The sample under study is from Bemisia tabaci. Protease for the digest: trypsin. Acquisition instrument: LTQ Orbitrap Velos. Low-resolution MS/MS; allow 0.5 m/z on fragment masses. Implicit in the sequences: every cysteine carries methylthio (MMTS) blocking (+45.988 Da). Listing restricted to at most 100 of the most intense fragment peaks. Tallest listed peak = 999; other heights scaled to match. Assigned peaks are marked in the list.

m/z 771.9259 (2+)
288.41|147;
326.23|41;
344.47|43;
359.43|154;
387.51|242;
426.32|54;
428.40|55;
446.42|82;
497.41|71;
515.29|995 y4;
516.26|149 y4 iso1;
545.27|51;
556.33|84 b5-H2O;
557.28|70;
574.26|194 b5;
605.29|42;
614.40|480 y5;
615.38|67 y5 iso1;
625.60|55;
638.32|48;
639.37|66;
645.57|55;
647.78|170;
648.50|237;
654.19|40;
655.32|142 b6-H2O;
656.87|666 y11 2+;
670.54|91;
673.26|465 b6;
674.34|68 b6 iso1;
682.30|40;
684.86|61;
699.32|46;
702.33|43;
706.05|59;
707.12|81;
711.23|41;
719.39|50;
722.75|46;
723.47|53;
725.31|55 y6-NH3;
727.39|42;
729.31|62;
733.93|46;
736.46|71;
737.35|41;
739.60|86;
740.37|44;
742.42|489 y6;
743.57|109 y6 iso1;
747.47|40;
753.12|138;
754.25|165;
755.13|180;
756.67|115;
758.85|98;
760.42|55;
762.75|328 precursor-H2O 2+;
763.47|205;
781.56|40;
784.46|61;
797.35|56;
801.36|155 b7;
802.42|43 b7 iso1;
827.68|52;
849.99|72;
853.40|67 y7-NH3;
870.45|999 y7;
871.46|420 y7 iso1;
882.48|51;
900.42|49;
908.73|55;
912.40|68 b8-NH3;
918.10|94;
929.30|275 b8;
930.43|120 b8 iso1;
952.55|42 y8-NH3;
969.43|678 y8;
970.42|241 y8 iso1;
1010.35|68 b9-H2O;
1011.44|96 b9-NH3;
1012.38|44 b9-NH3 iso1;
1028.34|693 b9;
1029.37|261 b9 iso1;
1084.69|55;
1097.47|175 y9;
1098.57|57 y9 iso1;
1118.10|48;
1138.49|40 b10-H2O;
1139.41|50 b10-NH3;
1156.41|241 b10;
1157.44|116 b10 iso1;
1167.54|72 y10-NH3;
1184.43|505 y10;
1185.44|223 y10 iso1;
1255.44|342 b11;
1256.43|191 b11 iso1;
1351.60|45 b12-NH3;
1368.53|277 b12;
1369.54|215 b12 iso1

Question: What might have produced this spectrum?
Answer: MVQSQVQQVQVLR
How sure: 0.99

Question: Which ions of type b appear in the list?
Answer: b5, b6, b7, b8, b9, b10, b11 and b12.

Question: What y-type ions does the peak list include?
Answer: y4, y5, y6, y7, y8, y9, y10 and y11.

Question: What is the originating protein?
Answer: Dystonin (BEMITA_LOCUS4293, A0A9P0A7J0), residues 4565 to 4577.

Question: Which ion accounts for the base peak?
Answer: m/z 870.45 is assigned as y7, that is, the last 7 residues (QQVQVLR), charge 1+.